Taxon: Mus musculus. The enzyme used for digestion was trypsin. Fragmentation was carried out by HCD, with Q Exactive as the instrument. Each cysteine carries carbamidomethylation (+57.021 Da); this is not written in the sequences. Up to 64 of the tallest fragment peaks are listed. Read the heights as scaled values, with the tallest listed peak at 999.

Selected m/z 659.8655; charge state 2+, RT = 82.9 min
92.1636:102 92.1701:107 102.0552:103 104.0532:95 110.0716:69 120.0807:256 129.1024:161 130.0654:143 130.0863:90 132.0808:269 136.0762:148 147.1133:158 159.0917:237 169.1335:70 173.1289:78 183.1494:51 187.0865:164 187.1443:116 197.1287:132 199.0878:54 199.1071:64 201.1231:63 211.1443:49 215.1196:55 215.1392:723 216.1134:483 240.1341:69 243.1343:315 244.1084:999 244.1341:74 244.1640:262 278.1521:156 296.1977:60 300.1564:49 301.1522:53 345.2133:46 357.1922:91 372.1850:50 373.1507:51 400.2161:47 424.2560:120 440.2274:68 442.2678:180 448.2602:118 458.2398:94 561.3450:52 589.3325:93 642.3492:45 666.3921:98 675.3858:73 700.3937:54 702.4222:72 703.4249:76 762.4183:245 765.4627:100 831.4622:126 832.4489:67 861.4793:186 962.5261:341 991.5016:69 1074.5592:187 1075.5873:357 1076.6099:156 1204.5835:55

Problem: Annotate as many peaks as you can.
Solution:
  147.1133 y1 +K
  278.1521 y2 +M
  448.2602 y4 +GI
  561.3450 y5 +I
  675.3858 y6 +N
  762.4183 y7 +S
  861.4793 y8 +V
  962.5261 y9 +T
  244.1084 b2 +GW
  357.1922 b3 +L
  458.2398 b4 +T
  129.1024 y1-H2O
  130.0863 y1-NH3
  440.2274 b4-H2O
  216.1134 a2
  301.1522 internal-VSN
  372.1850 internal-SNIG
  104.0532 immonium M
  159.0917 immonium W

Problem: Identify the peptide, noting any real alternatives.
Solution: GWLTVSNIGIMK
How sure: 99%
Also possible: -

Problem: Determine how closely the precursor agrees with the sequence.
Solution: theoretical_mz=659.8630; error=+3.8 ppm.

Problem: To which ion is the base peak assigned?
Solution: The peak at m/z 244.1084 is b2: the first 2 residues (GW), charge 1+.

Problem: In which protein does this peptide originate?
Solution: Dynamin-3 (Dnm3, Q8BZ98), residues 520 to 531.